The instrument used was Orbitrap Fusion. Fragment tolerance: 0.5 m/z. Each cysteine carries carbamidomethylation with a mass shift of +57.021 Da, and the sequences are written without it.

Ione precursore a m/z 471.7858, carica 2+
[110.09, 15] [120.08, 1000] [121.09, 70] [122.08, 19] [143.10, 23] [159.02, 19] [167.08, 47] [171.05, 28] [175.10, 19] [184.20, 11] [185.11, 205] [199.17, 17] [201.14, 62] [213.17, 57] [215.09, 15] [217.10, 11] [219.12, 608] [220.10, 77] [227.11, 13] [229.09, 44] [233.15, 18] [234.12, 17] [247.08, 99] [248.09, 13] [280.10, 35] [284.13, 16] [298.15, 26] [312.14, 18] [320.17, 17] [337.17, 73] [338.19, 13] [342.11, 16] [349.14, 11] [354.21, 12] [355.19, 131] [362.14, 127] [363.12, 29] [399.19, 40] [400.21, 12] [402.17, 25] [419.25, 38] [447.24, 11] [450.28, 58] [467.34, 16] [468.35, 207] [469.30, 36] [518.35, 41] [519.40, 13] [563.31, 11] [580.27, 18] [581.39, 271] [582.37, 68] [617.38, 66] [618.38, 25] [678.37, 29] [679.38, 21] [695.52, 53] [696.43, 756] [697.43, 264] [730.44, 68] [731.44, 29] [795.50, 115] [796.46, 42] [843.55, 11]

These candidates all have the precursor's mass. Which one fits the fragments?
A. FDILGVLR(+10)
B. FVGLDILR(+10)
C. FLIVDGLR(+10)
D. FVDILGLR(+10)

Candidate D, FVDILGLR(+10). The counts of b and y ions that match are 4 for A, 7 for B, 5 for C and 10 for D.

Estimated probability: 99%
Fragment annotation:
- y1-H2O, 167.08
- y1, 185.11
- a2, 219.12
- b2-H2O, 229.09
- b2, 247.08
- y2-H2O, 280.10
- y2, 298.15
- y3-H2O, 337.17
- y3, 355.19
- b3, 362.14
- b3 M+1, 363.12
- y4-H2O, 450.28
- y4, 468.35
- y4 M+1, 469.30
- y5, 581.39
- y5 M+1, 582.37
- a6, 617.38
- y6-H2O, 678.37
- y6, 696.43
- y6 M+1, 697.43
- a7, 730.44
- y7, 795.50
- y7 M+1, 796.46